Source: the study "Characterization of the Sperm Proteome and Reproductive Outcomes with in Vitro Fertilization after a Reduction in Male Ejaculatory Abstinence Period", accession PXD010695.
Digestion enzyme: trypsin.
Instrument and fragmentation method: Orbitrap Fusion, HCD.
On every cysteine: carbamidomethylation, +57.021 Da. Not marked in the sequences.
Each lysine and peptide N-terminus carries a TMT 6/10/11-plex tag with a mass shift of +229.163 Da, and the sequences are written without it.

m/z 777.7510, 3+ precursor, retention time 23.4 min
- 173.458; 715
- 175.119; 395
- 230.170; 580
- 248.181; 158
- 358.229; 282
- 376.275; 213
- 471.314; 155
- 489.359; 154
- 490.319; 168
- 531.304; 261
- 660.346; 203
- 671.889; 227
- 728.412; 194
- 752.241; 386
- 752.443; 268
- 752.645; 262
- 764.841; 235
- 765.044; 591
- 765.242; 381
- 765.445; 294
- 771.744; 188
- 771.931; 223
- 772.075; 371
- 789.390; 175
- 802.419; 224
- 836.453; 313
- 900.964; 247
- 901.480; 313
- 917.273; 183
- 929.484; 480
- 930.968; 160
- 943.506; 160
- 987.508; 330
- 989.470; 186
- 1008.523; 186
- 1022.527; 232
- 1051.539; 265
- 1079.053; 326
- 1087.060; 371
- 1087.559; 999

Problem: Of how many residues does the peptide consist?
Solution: Peptide length = 15 residues.

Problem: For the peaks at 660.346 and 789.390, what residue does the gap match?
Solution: It works out to 129.044, which fits glutamate (E) (residue mass 129.043).

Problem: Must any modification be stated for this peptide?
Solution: No, none to report.

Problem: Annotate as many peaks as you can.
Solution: 175.119 = y1 +R | 531.304 = y4 +GWL | 660.346 = y5 +E | 789.390 = y6 +E | 989.470 = y8 +AE | 802.419 = y11^2 +QKE | 930.968 = y13^2 +QE | 987.508 = y14^2 +L | 358.229 = b1 +Q | 471.314 = b2 +L | 728.412 = b4 +QE | 671.889 = b7^2 +QKE | 771.931 = b9^2 +AE | 836.453 = b10^2 +E | 929.484 = b12^2 +EG | 1022.527 = b13^2 +W | 771.744 = p-H2O^3 | 772.075 = p-NH3^3 | 230.170 = intact tag

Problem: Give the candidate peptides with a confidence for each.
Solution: QLQEQKEAEEEGWLR
Confidence in the match: confident

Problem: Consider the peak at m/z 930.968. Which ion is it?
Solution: For m/z 930.968, the assignment is y13^2: the last 13 residues (QEQKEAEEEGWLR), charge 2+.

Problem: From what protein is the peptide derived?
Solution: Dynein regulatory complex protein 10 (IQCD, Q96DY2), residues 114 to 128.

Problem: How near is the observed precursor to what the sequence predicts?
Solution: Computed m/z 777.7497, giving +1.7 ppm error.